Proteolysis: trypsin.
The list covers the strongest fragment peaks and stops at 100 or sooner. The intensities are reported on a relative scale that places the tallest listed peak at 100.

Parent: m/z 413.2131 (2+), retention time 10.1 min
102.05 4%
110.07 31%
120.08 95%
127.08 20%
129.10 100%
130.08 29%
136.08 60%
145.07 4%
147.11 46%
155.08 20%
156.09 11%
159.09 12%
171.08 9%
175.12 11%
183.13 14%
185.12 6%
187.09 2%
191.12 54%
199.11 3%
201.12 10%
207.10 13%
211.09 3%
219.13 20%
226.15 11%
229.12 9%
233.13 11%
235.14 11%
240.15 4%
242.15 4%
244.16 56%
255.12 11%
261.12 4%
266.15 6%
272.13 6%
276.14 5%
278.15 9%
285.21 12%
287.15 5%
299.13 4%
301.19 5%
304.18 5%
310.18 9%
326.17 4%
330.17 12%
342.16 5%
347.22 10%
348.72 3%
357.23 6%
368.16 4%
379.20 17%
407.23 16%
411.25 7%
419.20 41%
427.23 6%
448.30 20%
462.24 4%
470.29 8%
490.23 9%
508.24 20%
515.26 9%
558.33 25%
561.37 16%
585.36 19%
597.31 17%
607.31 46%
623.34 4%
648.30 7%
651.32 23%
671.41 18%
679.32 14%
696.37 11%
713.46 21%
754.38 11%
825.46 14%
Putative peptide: AFVETMK (0.99)
Mods: none
Elemental formula: C37H60N8O11S
Precursor error: +1.7 ppm
Share of listed intensity explained: 36%
Cleavages seen: 6 of 6
Neutral mass: 824.412 Da
Cleavage: one end was not made by the enzyme
What each peak is:
* 129.10 = y1-18
* 120.08 = immonium F
* 191.12 = a2
* 147.11 = y1
* 607.31 = y5
* 508.24 = y4
* 379.20 = y3
* 679.32 = b6
* 330.17 = internal VET
* 754.38 = y6
* 278.15 = y2
* 490.23 = y4-18
* 261.12 = y2-17